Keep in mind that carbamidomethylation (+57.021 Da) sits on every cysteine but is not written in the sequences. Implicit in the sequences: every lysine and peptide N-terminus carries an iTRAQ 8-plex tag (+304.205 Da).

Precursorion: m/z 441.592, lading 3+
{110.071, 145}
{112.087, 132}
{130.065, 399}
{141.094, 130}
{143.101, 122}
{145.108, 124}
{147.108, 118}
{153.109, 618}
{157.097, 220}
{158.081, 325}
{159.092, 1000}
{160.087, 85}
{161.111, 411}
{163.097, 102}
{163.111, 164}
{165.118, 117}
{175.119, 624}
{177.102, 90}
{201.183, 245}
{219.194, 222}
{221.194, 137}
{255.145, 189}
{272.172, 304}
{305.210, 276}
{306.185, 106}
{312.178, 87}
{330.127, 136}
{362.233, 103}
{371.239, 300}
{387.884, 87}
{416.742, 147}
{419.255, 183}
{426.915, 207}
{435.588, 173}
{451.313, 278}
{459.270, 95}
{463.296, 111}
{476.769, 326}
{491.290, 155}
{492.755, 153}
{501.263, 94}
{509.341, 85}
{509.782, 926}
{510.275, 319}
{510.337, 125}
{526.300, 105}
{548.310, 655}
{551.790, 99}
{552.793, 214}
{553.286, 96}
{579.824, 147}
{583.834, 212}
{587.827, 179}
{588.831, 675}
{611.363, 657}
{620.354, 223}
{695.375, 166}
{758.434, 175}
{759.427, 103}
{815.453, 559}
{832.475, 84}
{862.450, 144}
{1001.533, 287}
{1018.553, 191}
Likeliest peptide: WGFTRVPR [0.99]
Molecular formula: C55[13C]7H95N18[15N]O13; Source protein: HSF-type DNA-binding domain-containing protein (PTTT1_LOCUS46820, A0A8J9TCS2); Residues: 55-62; Taxon: Phaeodactylum tricornutum; Stretches of unproven order: T4-R5
Peak labels: 175.119 y1 +R, 272.172 y2 +P, 371.239 y3 +V, 832.475 y7, 416.742 y7(2+), 491.290 b1 +W, 548.310 b2 +G, 695.375 b3 +F, 476.769 b5(2+) +TR, 526.300 b6(2+) +V, 255.145 y2-NH3, 611.363 y5-NH3, 306.185 y5-NH3(2+), 758.434 y6-NH3, 815.453 y7-NH3, 463.296 a1, 435.588 parent-H2O(3+), 112.087 immonium R-NH3, 159.092 immonium W, 305.210 intact tag

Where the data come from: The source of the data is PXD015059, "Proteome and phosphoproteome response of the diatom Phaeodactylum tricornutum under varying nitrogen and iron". Sample: Phaeodactylum tricornutum. Sample conditions: material: cells. Protein cleavage by trypsin. Instrument of acquisition: LTQ Orbitrap Velos.